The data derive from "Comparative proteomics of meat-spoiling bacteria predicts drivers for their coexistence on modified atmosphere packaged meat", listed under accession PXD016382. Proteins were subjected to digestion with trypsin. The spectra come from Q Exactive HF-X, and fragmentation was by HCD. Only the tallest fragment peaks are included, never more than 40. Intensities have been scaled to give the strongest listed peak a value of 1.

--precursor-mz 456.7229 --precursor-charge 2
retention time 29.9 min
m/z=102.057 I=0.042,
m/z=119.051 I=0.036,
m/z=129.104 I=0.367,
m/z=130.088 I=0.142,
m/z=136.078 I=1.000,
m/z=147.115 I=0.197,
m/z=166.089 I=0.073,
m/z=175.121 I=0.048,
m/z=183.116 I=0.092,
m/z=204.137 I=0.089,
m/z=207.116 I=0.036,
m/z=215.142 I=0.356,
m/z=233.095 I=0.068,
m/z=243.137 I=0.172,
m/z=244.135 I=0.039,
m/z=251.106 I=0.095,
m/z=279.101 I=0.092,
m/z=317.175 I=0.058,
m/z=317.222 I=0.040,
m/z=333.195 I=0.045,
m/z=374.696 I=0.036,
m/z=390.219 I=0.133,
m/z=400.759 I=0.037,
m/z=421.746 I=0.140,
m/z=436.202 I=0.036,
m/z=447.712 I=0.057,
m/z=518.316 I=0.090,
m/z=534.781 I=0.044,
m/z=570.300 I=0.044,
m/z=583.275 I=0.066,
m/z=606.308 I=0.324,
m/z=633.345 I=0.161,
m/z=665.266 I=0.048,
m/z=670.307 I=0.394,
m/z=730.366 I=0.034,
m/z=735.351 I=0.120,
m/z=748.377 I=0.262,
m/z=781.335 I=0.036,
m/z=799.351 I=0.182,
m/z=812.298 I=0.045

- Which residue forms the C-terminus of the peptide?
  R, that is, arginine.

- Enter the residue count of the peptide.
  Its length is 7 residues.

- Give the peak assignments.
  670.31 -> y5; 215.14 -> a2; 606.31 -> y5-CH4SO; 799.35 -> y6; 243.14 -> b2; 735.35 -> y6-CH4SO; 583.28 -> y4; 447.71 -> precursor-H2O++; 175.12 -> y1; 102.06 -> E immonium; 781.34 -> y6-H2O; 436.20 -> y3

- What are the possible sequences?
  IESFM(ox)NR
Confidence: almost certain, 99%

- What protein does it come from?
  YtxH domain-containing protein (RAK27_12110, A0AAW9JV24, Carnobacterium maltaromaticum), residues 33 to 39.

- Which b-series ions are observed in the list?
  b2.

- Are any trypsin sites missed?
  None present.

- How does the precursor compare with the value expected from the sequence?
  theoretical_mz=456.7158; error=+15.5 ppm.